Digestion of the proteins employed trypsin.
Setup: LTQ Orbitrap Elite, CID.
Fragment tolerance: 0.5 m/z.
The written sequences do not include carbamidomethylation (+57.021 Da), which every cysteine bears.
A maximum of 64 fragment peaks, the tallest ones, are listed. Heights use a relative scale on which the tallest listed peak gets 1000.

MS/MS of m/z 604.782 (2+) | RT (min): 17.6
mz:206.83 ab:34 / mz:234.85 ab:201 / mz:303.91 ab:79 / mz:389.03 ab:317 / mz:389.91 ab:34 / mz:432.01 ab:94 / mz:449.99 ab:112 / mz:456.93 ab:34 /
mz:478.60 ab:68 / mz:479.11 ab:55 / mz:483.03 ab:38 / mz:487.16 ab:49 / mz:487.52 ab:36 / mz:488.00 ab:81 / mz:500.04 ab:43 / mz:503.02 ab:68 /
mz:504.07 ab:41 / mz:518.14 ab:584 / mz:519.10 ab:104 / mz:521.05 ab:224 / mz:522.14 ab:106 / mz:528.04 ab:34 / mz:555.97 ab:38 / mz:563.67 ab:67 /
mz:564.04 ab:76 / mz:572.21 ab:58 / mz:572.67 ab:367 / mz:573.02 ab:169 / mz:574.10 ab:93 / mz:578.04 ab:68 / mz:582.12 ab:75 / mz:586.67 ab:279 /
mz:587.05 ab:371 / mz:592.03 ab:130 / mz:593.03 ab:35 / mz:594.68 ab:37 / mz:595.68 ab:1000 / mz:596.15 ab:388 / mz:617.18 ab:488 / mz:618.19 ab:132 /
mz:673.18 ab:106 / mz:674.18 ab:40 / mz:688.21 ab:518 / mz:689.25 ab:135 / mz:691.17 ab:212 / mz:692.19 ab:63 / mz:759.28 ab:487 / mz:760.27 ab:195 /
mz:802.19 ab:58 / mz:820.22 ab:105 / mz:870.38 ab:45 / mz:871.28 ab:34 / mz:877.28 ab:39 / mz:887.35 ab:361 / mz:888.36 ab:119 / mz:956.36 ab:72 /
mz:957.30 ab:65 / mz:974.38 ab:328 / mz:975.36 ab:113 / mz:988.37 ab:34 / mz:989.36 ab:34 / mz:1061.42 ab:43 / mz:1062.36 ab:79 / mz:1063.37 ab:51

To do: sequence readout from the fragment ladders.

Converting the precursor at m/z 604.782 (2+) to neutral mass gives 1207.549 Da.

y ladder, starting at 19.018 for water plus a proton, read from the C-terminus:
y? 389.03: +370.01 = a gap of unknown composition
y? 518.14: +129.11 = E
y? 617.18: +99.04 = V
y? 688.21: +71.03 = A
y? 759.28: +71.07 = A
y? 887.35: +128.07 = K/Q
y? 974.38: +87.03 = S
y? 1061.42: +87.04 = S
Taking the last y ion from MH+ leaves 147.14 = a gap consistent with F, or M(+15.99)

The b ions, taken from the N-terminus, build up from a proton (1.007):
b2 234.85: +233.84 = a gap that may be A + Y, or F + S, or H + P, or M(+15.99) + S (this step gives no order)
b4 449.99: +215.14 = a gap that may be K/Q + S, or N + T (this step gives no order)
b5 521.05: +71.06 = A
b6 592.03: +70.98 = A
b7 691.17: +99.14 = V
b8 820.22: +129.05 = E
b9 877.28: +57.06 = G
b11 1062.36: +185.08 = a gap that may be A + N, or G + K/Q (this step gives no order)
From the end of the b ladder to the whole peptide (MH+, less water): 128.19 = K/Q

Putting the steps together: [147.14 Da]SS(K/Q)AAVEG[185.08 Da](K/Q). This is not a full sequence.

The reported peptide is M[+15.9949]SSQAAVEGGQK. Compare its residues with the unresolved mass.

The gap of 147.14 is M[+15.9949], calculated 147.035.
The gap of 185.08 is GQ, calculated 185.080.
Calculated mass 1207.550 Da; observed 1207.549 Da.

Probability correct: 99%
Annotated peaks:
595.68	p-H2O^2
518.14	y5
688.21	y7
617.18	y6
759.28	y8
887.35	y9
974.38	y10
389.03	y4
521.05	b5
691.17	b7
234.85	b2
760.27	y8+i
689.25	y7+i
618.19	y6+i
592.03	b6
888.36	y9+i
975.36	y10+i
449.99	b4
673.18	b7-H2O
820.22	b8
519.10	y5+i
432.01	b4-H2O
303.91	b3-H2O
1062.36	b11
956.36	y10-H2O
503.02	b5-H2O
692.19	b7+i
802.19	b8-H2O
1063.37	b11+i
870.38	y9-NH3
1061.42	y11
500.04	y5-H2O
877.28	b9
593.03	b6+i
389.91	y4+i